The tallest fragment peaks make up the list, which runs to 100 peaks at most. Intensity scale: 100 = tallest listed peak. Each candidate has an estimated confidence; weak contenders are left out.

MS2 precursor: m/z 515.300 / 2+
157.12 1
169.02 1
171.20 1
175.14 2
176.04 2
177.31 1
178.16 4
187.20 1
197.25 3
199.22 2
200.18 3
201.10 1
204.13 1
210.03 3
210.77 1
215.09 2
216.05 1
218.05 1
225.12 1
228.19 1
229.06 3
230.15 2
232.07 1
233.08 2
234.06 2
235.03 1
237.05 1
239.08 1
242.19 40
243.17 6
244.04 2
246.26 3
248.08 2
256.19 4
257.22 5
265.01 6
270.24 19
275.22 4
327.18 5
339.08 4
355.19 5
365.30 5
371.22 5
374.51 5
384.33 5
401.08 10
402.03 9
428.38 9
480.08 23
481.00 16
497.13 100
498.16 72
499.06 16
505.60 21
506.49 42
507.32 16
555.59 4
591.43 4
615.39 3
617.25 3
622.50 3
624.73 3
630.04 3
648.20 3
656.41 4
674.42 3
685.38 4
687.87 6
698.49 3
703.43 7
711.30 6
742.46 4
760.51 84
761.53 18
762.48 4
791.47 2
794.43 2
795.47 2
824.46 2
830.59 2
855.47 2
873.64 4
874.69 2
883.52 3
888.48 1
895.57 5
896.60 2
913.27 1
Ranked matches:
- (+57.02)-VIGSELVQK (0.85)
Modified residues: carbamidomethylation on the N-terminus
Monoisotopic mass: 1028.5866 Da
Bonds covered: 6 of 8
Fragment ions:
ion	m/z
a2	242.19
y2-H2O	257.22
b2	270.24
y2	275.22
b3	327.18
y8-H2O^2	428.38
parent-H2O^2	506.49
b6	656.41
y6-H2O	685.38
y6	703.43
y7-H2O	742.46
y7	760.51
y7 isotope	761.53
y8	873.64
y8 isotope	874.69
b8	883.52

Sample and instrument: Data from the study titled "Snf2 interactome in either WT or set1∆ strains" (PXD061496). Sample source (organism): Saccharomyces cerevisiae. The sample: material: Snf2-GFP affinity purification; extract: GFP nanobody pull-down, in-gel trypsin digest. Digested with trypsin. Mass spectrometer: Orbitrap Fusion. The fragment scans are low resolution (about ±0.5 m/z).